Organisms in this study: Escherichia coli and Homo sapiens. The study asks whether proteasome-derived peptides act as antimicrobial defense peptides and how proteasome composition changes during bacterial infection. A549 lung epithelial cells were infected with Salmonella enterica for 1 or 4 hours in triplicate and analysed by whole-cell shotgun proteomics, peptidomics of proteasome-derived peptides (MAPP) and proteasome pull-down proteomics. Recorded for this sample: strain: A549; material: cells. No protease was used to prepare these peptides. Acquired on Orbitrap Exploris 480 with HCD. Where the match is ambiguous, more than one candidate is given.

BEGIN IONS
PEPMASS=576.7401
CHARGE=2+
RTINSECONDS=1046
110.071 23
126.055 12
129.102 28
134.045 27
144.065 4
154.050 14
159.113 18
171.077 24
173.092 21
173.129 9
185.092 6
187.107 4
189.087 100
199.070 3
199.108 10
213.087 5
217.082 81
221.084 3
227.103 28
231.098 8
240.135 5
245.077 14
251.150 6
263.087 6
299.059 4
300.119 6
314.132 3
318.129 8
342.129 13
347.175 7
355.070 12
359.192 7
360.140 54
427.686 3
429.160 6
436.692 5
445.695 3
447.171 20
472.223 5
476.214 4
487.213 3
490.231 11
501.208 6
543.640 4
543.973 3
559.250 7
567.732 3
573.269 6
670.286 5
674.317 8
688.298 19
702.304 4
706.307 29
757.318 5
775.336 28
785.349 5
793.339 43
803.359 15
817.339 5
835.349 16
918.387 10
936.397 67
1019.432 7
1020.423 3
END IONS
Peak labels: 134.045 y1, 263.087 y2, 360.140 y3, 835.349 y7, 936.397 y8, 217.082 b2, 318.129 b3, 447.171 b4, 706.307 b6, 793.339 b7, 445.695 b8^2+, 1019.432 b9, 245.077 y2-18, 342.129 y3-18, 817.339 y7-18, 918.387 y8-18, 199.070 b2-18, 300.119 b3-18, 429.160 b4-18, 688.298 b6-18, 775.336 b7-18, 436.692 b8-18^2+, 189.087 a2, 567.732 precursor-18^2+, 185.092 int(SP), 199.108 int(PE-28), 213.087 int(ET-18), 227.103 int(PE), 231.098 int(ET), 314.132 int(SPE), 347.175 int(KMS), 359.192 int(TEK), 476.214 int(EKMS), 490.231 int(TEKM)
Call: SETEKMSPED 99%
Elemental formula: C45H73N11O22S | Intensity explained: 71% | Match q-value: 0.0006